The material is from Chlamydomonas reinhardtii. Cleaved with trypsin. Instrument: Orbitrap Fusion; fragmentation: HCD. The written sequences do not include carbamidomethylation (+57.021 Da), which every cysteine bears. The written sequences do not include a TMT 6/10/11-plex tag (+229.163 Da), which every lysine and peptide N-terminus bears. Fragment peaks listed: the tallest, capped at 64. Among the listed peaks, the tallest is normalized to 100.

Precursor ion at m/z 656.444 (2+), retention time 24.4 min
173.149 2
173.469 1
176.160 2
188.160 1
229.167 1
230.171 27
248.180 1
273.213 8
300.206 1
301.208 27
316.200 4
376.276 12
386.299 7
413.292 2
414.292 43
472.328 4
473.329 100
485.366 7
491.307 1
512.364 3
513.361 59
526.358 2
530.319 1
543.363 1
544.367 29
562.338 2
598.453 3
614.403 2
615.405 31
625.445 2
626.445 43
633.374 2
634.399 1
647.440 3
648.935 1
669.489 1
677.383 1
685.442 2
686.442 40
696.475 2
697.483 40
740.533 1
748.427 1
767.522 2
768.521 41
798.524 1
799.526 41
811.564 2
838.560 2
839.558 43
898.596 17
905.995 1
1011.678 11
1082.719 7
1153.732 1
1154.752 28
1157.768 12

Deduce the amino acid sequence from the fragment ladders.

The precursor m/z of 656.444 at charge 2+ translates to a neutral mass of 1310.873 Da.

y ladder (C-terminus first), start = water + proton (19.018):
y1 376.276: +357.258 = K(+229.16)
y2 473.329: +97.053 = P
y3 544.367: +71.038 = A
y4 615.405: +71.038 = A
y5 686.442: +71.037 = A
y6 799.526: +113.084 = L/I
y7 898.596: +99.070 = V
y8 1011.678: +113.082 = L/I
From the final y ion to the full peptide (MH+): 300.20 = A with the terminal +229.16

The b series is read from the N-terminus and starts from a proton (1.007):
b1 301.208: +300.201 = A with the terminal +229.16
b2 414.292: +113.084 = L/I
b3 513.361: +99.069 = V
b4 626.445: +113.084 = L/I
b5 697.483: +71.038 = A
b6 768.521: +71.038 = A
b7 839.558: +71.037 = A
The gap from the last b ion to the whole peptide (MH+, less water) is 454.31, which corresponds to a gap that could be K(+229.16) + P

For the matched peptide, ALVLAAAPK, the calculated mass is 1310.869 Da. The steps do not tell L from I, so the letters chosen there are not shown by the ladders.

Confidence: almost certain, 99%
Identified fragments: 376.28: y1 | 473.33: y2 | 544.37: y3 | 615.41: y4 | 686.44: y5 | 799.53: y6 | 898.60: y7 | 1011.68: y8 | 301.21: b1 | 414.29: b2 | 513.36: b3 | 626.45: b4 | 697.48: b5 | 768.52: b6 | 839.56: b7 | 526.36: y3-H2O | 273.21: a1 | 386.30: a2 | 485.37: a3 | 598.45: a4 | 669.49: a5 | 811.56: a7 | 647.44: prec-H2O^2+ | 230.17: cleaved tag